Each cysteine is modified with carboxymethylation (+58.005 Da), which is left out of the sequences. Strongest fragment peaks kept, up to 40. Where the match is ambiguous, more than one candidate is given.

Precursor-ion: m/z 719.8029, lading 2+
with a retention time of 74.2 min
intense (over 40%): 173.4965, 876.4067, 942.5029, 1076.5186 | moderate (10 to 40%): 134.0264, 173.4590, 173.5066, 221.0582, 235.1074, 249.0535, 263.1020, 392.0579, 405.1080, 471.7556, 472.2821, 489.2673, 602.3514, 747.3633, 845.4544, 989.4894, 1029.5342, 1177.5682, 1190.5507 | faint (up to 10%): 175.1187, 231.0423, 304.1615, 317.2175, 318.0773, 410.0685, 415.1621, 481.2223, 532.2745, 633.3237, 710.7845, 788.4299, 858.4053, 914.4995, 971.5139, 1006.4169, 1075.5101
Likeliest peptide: CSCSPGWIGDGIK - high
Formula: C60H91N15O22S2
Monoisotopic mass: 1437.5905 Da
Precursor mass error: +0.6 ppm
Intensity explained: 46%
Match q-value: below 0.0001
Observed mass: 1437.591 Da
Order taken from the database: C1-S2, G9-D10, G11-K13
Annotation:
a1+ 134.03
a2+ 221.06
b2-H2O+ 231.04
b2+ 249.05
y3+ 317.22
b3-H2O+ 392.06
b3+ 410.07
y9++ 471.76
y5+ 489.27
y6+ 602.35
y7+ 788.43
y8+ 845.45
y9+ 942.50
y10+ 1029.53
y11+ 1190.55
Probable second peptide in the scan: DFTSLENTVEER, charge 2, m/z 720.34; its peaks: y1+ 175.12, b2+ 263.10, y2+ 304.16, y4+ 532.27, y5+ 633.32, y6+ 747.36, y7+ 876.41, y8+ 989.49, y9+ 1076.52, y10+ 1177.57

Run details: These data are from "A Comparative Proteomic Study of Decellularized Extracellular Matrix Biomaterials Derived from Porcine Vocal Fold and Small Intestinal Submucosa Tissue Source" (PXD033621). The sample was obtained from Sus scrofa. Experimental condition: material: vocal fold; treatment: decellularized. The digest was prepared with trypsin. The instrument was Orbitrap Fusion.